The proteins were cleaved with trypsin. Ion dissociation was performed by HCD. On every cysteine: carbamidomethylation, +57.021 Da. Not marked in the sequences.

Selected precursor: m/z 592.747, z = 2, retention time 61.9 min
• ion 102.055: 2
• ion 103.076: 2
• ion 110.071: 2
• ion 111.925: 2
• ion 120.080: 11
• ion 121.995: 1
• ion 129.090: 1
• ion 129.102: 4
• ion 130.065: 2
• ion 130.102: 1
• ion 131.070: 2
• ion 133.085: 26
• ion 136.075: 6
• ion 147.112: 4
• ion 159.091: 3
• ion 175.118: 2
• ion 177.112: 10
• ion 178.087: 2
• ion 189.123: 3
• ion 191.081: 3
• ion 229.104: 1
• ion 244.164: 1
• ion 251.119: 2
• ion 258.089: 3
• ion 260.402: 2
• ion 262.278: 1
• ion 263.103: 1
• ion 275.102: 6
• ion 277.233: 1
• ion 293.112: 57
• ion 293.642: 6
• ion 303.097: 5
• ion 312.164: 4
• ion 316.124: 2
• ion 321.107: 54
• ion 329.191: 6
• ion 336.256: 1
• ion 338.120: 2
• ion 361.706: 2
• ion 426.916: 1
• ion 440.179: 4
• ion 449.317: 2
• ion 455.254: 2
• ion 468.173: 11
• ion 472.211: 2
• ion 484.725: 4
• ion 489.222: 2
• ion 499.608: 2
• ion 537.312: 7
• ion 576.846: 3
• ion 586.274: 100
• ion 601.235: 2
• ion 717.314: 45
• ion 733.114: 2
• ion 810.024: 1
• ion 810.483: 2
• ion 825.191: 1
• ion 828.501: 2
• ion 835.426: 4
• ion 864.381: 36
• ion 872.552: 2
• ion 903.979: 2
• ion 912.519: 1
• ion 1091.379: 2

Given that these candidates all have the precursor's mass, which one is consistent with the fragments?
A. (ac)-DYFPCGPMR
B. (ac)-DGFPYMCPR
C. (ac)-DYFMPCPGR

The answer is C. Matched fragment ions of the b and y series: 5 for A, 1 for B and 9 for C.

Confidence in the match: 99%
Fragment annotation:
120.080: F immonium
136.075: Y immonium
175.118: y1
258.089: internal-PC
293.112: a2
293.642: y5(2+)
303.097: b2-H2O
312.164: y3-NH3
321.107: b2
329.191: y3
440.179: a3
468.173: b3
489.222: y4
586.274: y5
717.314: y6
864.381: y7